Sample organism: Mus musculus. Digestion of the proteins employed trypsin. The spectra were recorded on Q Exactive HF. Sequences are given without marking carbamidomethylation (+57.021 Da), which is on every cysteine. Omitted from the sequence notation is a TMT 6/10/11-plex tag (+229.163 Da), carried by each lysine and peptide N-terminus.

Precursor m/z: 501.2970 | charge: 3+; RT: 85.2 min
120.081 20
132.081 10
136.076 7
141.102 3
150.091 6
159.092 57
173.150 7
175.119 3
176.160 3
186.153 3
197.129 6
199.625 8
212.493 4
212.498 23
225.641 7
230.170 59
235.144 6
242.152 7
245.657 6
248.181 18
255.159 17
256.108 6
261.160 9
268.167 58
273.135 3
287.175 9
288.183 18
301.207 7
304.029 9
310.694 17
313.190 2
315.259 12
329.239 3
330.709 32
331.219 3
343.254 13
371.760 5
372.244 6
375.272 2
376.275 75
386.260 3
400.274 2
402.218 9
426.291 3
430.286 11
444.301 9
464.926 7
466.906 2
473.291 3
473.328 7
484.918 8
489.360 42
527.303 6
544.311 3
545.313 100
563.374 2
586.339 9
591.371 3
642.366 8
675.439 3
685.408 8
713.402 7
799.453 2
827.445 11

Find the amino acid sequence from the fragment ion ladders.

The precursor ion (m/z 501.2970, charge 3+) has a neutral mass of 1500.869 Da.

With water plus a proton (19.018) as the starting point, the y ladder from the C-terminus reads:
y1 376.275: +357.257 = K(+229.16)
y2 489.360: +113.085 = L/I
y3 675.439: +186.079 = W
From the final y ion to the full peptide (MH+): 826.44 = a stretch of undetermined residues

The b-ion series, read from the N-terminus, with a start of 1.007 (one proton):
b1 343.254: +342.247 = L/I with the terminal +229.16
b2 430.286: +87.032 = S
b3 545.313: +115.027 = D
b4 642.366: +97.053 = P
b5 713.402: +71.036 = A
b6 827.445: +114.043 = N
Difference between MH+ less water and the last b ion: 656.42 = a stretch of undetermined residues

The matched peptide is LSDPANWLK, calculated mass 1500.871 Da. The masses do not tell L from I, so that choice is not read from the ladders.

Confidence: high
Peak annotations: 545.313: b3, 376.275: y1, 230.170: tag ion, 159.092: immonium W, 489.360: y2, 343.254: b1, 315.259: a1, 430.286: b2, 827.445: b6, 685.408: a5, 642.366: b4, 713.402: b5, 527.303: b3-H2O, 675.439: y3, 799.453: a6